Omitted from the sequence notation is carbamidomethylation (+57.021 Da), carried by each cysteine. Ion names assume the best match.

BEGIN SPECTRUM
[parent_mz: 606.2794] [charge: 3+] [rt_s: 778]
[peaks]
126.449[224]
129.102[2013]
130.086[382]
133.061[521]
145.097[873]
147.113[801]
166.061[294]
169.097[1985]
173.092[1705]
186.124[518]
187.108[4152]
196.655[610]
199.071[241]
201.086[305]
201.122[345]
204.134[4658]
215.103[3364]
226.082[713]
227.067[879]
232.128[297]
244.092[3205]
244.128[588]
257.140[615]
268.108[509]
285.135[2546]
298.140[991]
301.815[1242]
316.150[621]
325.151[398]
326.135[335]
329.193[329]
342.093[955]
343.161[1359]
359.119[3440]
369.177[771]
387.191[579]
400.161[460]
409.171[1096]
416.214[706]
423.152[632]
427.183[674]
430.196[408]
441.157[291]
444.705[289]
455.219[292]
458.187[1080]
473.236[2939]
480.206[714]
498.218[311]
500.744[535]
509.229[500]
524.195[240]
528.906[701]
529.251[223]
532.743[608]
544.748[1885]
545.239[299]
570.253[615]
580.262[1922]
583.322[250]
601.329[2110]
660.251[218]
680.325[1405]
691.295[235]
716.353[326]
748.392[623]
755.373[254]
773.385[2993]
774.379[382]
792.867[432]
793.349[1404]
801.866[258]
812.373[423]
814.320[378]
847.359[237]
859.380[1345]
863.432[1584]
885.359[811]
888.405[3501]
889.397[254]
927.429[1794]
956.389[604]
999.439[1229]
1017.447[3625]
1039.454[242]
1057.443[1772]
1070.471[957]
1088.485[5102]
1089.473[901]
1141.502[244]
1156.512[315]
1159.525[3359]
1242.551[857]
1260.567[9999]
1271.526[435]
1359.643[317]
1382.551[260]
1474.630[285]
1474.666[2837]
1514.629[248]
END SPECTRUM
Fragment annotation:
y1 +K 147.113
y2 +G 204.134
y4 +PD 416.214
y5 +G 473.236
y6 +K 601.329
y7 +D 716.353
y8 +G 773.385
y8^2 387.191
y9 +D 888.405
y9^2 444.705
y10 +E 1017.447
y10^2 509.229
y11 +A 1088.485
y11^2 544.748
y12 +A 1159.525
y12^2 580.262
y13 +T 1260.567
y14 +V 1359.643
y14^2 680.325
y15 +D 1474.666
y16^2 +Q 801.866
y17^2 +D 859.380
b2 +VD 215.103
b3 +Q 343.161
b4 +D 458.187
y1-H2O 129.102
y1-NH3 130.086
y2-H2O 186.124
y5-H2O 455.219
y6-H2O 583.322
y8-H2O 755.373
y10-H2O 999.439
y11-H2O 1070.471
y12-H2O 1141.502
y13-H2O 1242.551
y16-H2O^2 792.867
y16-NH3^2 793.349
b3-H2O 325.151
b3-NH3 326.135
b4-NH3 441.157
a2 187.108
a4 430.196
internal TA-CO 145.097
internal TA 173.092
internal AE 201.086
internal VT 201.122
internal DQ 244.092
internal DK 244.128
internal DVT-H2O 298.140
internal DVT 316.150
internal DQD 359.119
Call: VDQDVTAAEDGDKGPDGK - 99%
Mods: none; Molecular formula: C73H117N21O33; Share of listed intensity explained: 72%; Bond coverage: 16 of 17; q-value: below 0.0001; Observed mass: 1815.816 Da; Order not fixed by the main ion series: P15-D16

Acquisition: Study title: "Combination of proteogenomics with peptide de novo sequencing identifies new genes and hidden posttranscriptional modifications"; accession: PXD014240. The analysed material came from Sordaria macrospora. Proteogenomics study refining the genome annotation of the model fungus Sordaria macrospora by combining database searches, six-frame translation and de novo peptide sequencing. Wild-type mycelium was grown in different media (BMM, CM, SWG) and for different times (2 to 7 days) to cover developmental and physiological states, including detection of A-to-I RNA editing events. Mycelium ground in liquid nitrogen, buffer extraction, ethanol precipitation, trypsin or GluC digestion; fractionated peptides on Ultimate 3000 nanoLC with Q Exactive HF, or unfractionated on Orbitrap Fusion Lumos for label-free quantification and PRM; PEAKS searches. Proteins were digested with trypsin.